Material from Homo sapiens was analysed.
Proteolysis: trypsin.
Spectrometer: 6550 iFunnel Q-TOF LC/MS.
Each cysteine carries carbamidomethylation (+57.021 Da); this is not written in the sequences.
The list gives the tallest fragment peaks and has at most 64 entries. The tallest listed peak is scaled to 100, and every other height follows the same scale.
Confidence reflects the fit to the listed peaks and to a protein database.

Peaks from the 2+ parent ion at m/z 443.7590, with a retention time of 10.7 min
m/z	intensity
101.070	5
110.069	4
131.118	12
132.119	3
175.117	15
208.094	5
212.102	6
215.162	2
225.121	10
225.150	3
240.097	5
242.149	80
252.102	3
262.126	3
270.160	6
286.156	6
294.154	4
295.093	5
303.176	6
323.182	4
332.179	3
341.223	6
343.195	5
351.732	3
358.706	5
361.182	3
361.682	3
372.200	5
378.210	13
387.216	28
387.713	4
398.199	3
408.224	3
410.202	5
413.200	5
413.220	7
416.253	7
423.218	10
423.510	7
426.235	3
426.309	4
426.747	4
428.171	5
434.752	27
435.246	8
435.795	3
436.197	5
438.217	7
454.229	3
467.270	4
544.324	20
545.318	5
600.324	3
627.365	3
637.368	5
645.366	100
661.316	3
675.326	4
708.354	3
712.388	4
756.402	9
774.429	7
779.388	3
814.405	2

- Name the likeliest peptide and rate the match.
  1) IQTQLQR (almost certain, 99%)

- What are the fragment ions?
  175.117: y1; 303.176: y2; 416.253: y3; 544.324: y4; 645.366: y5; 323.182: y5++; 387.216: y6++; 242.149: b2; 343.195: b3; 712.388: b6; 286.156: y2-NH3; 627.365: y5-H2O; 756.402: y6-NH3; 378.210: y6-H2O++; 225.121: b2-NH3; 454.229: b4-NH3; 434.752: p-H2O++; 435.246: p-NH3++; 101.070: Imm-Q

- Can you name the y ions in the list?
  y1, y2, y3, y4, y5 and y6.

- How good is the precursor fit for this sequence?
  We calculate m/z 443.7589, so the error is +0.3 ppm.

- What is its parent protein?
  Aminopeptidase N (ANPEP, P15144), residues 642 to 648.

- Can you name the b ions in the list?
  b2, b3 and b6.